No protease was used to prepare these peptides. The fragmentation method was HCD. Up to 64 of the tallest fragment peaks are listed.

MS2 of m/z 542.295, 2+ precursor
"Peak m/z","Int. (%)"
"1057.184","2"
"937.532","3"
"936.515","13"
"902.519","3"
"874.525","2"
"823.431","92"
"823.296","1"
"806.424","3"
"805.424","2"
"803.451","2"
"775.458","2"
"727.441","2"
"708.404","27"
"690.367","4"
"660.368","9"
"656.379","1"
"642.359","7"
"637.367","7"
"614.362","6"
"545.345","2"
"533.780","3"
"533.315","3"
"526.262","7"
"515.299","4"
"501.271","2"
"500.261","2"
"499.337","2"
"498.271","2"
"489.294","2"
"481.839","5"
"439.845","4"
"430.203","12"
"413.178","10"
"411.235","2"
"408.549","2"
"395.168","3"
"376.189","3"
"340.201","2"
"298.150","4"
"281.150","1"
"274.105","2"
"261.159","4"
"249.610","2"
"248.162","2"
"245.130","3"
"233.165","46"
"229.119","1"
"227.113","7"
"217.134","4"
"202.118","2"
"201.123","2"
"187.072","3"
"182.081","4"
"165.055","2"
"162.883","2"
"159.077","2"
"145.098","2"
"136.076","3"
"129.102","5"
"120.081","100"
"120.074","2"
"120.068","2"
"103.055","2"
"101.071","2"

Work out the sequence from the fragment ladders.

Precursor record: m/z 542.295 | charge 2+ | neutral mass 1082.575 Da.

The y-ion series, read from the C-terminus, with a start of 19.018 (water plus a proton):
y1 182.081: +163.063 = Y
y2 281.150: +99.069 = V
y ion 637.367: +356.217 = a stretch of undetermined residues
y ion 708.404: +71.037 = A
y ion 823.431: +115.027 = D
y ion 936.515: +113.084 = L/I
Mass difference, last y ion to MH+: 147.07 = F

b ladder, read from the N-terminal end, beginning with a proton (1.007):
b2 261.159: +260.152 = a gap, perhaps F + L/I
b3 376.189: +115.030 = D

Result: FLDA[356.217 Da]VY, incomplete where a mass is shown. Any L could be I.

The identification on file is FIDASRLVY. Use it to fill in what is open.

356.217: SRL, 356.217 by calculation
Peptide mass: 1082.576 Da (calculated).

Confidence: high
Annotated peaks: 120.081 is imm. F; 823.431 is y7+; 233.165 is a2+; 708.404 is y6+; 936.515 is y8+; 430.203 is int DASR; 637.367 is y5+; 261.159 is b2+; 182.081 is y1+; 136.076 is imm. Y; 376.189 is b3+; 533.780 is parent-NH3++; 187.072 is int DA; 274.105 is int DAS; 805.424 is y7-H2O+; 201.123 is int ID-CO; 159.077 is int AS; 281.150 is y2+; 229.119 is int ID